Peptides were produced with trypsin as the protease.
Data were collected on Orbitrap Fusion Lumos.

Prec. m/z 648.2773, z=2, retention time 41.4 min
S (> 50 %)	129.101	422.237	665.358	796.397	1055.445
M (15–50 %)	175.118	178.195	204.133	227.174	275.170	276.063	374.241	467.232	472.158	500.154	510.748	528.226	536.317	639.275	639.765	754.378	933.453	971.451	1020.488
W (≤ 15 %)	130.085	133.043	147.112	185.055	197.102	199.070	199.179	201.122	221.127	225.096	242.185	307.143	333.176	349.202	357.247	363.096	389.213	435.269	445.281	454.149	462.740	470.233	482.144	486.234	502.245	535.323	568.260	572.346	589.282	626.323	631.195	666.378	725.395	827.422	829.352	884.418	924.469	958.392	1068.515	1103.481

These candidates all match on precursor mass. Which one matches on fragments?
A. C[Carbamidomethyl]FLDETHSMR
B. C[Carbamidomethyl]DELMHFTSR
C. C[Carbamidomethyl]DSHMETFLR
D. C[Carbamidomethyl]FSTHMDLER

Option C, C[Carbamidomethyl]DSHMETFLR. Series b and y, matched ions: 2 for A, 5 for B, 14 for C and 2 for D.

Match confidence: confident, 99%
Peak annotations:
a1	133.04
y1	175.12
int. SH-CO	197.10
int. SH	225.10
b2	276.06
b3	363.10
y3	435.27
y7(2+)	467.23
a4	472.16
b4-H2O	482.14
b4	500.15
y8(2+)	510.75
y4	536.32
y9(2+)	568.26
b5	631.20
p-H2O(2+)	639.28
p-NH3(2+)	639.77
y5	665.36
y6	796.40
y7	933.45
y8	1020.49